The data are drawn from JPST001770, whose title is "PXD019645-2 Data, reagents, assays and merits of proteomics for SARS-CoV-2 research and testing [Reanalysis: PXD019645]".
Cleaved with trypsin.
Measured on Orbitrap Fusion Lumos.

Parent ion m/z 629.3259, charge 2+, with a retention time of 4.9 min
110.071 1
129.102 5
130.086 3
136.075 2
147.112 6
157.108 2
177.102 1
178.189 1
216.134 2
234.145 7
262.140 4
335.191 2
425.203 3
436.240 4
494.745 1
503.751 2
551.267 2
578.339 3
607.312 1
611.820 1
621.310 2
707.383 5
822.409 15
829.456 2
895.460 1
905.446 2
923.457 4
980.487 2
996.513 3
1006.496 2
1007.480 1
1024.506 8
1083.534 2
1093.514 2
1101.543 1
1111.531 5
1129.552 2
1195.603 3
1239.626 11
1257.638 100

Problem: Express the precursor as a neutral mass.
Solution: 1256.637 Da, which is the difference m/z − 1.00728 multiplied by 2.

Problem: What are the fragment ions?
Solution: 147.112 (y1); 234.145 (y2); 335.191 (y3); 436.240 (y4); 551.267 (y5); 1101.543 (y11); 578.339 (b6); 707.383 (b7); 822.409 (b8); 923.457 (b9); 1024.506 (b10); 1111.531 (b11); 129.102 (y1-H2O); 130.086 (y1-NH3); 216.134 (y2-H2O); 1083.534 (y11-H2O); 905.446 (b9-H2O); 1006.496 (b10-H2O); 1007.480 (b10-NH3); 503.751 (b10-H2O++); 895.460 (a9); 996.513 (a10); 1257.638 (p)

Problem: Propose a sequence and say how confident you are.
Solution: RGPPGLEDTTSK
Estimated probability: 99%

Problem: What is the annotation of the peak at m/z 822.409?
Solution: You are looking at b8 at m/z 822.409, which corresponds to the first 8 residues (RGPPGLED), charge 1+.